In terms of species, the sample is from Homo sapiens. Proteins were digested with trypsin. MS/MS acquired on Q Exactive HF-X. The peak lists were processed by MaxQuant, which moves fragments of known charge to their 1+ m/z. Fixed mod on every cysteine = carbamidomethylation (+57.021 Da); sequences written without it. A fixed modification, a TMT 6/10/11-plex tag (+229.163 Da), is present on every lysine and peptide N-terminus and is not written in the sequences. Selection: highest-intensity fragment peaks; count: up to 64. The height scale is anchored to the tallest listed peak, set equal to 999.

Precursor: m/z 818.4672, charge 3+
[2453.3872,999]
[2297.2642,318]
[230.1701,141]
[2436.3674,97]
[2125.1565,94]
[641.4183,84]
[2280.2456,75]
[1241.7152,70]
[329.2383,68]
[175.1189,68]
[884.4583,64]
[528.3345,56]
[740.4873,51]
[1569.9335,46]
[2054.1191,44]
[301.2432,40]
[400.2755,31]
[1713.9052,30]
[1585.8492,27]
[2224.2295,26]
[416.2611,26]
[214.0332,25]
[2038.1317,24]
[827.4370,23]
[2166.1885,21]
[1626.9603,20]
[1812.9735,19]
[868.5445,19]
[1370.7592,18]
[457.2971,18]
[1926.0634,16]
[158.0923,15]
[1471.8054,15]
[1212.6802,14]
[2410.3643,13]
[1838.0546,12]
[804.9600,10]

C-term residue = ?
R, arginine.

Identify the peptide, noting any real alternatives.
VAGALVQNTEKGPNAEQLR (near certain)

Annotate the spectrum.
- precursor, 2453.3872
- tag ion, 230.1701
- y18, 2125.1565
- b5, 641.4183
- y9, 1241.7152
- b1, 329.2383
- y1, 175.1189
- y8, 884.4583
- b4, 528.3345
- b6, 740.4873
- b11, 1569.9335
- y17, 2054.1191
- a1, 301.2432
- b2, 400.2755
- y13, 1713.9052
- y12, 1585.8492
- y3, 416.2611
- b16, 2038.1317
- y7, 827.4370
- b17, 2166.1885
- b12, 1626.9603
- y14, 1812.9735
- b7, 868.5445
- y10, 1370.7592
- b3, 457.2971
- y15, 1926.0634
- y1-NH3, 158.0923
- y11, 1471.8054
- b10, 1212.6802
- b14, 1838.0546

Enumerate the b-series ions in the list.
b1, b2, b3, b4, b5, b6, b7, b10, b11, b12, b14, b16 and b17.